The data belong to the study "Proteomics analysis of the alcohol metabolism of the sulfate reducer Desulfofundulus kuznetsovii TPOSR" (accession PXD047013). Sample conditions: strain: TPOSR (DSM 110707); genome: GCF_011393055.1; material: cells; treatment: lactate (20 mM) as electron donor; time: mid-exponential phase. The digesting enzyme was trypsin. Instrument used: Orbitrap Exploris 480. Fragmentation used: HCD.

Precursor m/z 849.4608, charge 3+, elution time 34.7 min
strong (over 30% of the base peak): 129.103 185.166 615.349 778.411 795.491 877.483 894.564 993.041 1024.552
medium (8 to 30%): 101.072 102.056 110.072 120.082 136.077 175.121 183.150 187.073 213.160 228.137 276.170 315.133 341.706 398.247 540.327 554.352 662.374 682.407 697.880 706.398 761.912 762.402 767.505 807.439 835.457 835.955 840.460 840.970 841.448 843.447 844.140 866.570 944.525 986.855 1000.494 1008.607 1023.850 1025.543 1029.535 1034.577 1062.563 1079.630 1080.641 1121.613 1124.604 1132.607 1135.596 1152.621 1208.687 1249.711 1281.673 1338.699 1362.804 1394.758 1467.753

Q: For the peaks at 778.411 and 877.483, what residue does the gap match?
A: Spacing 99.072 -> valine (V), residue mass 99.068.

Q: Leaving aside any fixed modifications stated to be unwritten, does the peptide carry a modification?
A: The answer is no.

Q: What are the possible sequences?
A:
1) VRGLGAQLVNAEGEQFVYPLETR | 90%

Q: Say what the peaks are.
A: {"175.121": "y1", "276.170": "y2", "615.349": "y5", "778.411": "y6", "877.483": "y7", "1024.552": "y8", "1152.621": "y9", "1281.673": "y10", "1338.699": "y11", "1467.753": "y12", "554.352": "b6", "682.407": "b7", "341.706": "b7++", "795.491": "b8", "398.247": "b8++", "894.564": "b9", "1008.607": "b10", "1079.630": "b11", "540.327": "b11++", "1208.687": "b12", "1394.758": "b14", "697.880": "b14++", "761.912": "b15++", "835.457": "b16++", "1135.596": "y9-NH3", "1062.563": "b20-H2O++", "866.570": "a9", "843.447": "precursor-H2O+++", "185.166": "internal-LV-CO", "187.073": "internal-EG", "213.160": "internal-LV", "228.137": "internal-GLG", "315.133": "internal-NAE", "101.072": "Imm-Q", "102.056": "Imm-E", "120.082": "Imm-F", "136.077": "Imm-Y", "835.955": "b16++ M+1", "1080.641": "b11 M+1"}

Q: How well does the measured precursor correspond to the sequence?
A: The calculated value is m/z 849.4502, and the resulting error is +12.4 ppm.

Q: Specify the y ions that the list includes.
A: y1, y2, y5, y6, y7, y8, y9, y10, y11 and y12.

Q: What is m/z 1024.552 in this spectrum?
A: What appears at m/z 1024.552 is y8, namely the last 8 residues (FVYPLETR), charge 1+.

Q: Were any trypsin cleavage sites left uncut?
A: 1: after R2.